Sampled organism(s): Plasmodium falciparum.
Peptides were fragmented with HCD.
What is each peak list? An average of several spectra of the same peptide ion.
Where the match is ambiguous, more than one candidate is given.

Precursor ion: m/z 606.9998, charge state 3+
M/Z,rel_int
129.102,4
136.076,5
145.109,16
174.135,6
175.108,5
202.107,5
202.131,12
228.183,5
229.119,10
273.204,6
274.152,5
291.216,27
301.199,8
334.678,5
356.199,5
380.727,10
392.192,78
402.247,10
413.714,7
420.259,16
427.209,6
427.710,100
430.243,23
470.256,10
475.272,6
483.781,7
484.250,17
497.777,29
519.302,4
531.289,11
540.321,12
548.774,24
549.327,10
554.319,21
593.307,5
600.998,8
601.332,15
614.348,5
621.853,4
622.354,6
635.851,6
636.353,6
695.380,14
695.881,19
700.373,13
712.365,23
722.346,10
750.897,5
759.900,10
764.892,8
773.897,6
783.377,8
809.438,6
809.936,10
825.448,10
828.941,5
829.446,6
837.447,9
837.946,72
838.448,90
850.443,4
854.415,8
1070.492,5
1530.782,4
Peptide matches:
  [iTRAQ4plex]-GVEYEK[iTRAQ4plex]LYEEK[iTRAQ4plex] (confidence 99%)
Modified residues: an iTRAQ 4-plex tag on the N-terminus, an iTRAQ 4-plex tag on K6 and an iTRAQ 4-plex tag on K11
Elemental formula: C75[13C]9H131N16[15N]3O25
Theoretical neutral mass: 1817.9777 Da
Matched intensity: 41%
Protein match: Adenosylhomocysteinase (PFE1050w, P50250)
Order not shown by the fragments: none
Explained peaks: [(291.216, "y1"), (420.259, "y2"), (712.365, "y4"), (825.448, "y5"), (549.327, "y6 2+"), (695.380, "y8 2+"), (759.900, "y9 2+"), (809.438, "y10 2+"), (202.131, "b1"), (301.199, "b2"), (430.243, "b3"), (593.307, "b4"), (722.346, "b5"), (497.777, "b6 2+"), (554.319, "b7 2+"), (635.851, "b8 2+"), (700.373, "b9 2+"), (764.892, "b10 2+"), (531.289, "y3-H2O"), (540.321, "y6-H2O 2+"), (750.897, "y9-H2O 2+"), (174.135, "a1"), (273.204, "a2"), (402.247, "a3"), (600.998, "prec-H2O 3+"), (136.076, "imm Y"), (145.109, "tag ion"), (601.332, "prec-H2O 3+ isotope"), (636.353, "b8 2+ isotope"), (695.881, "y8 2+ isotope"), (809.936, "y10 2+ isotope")]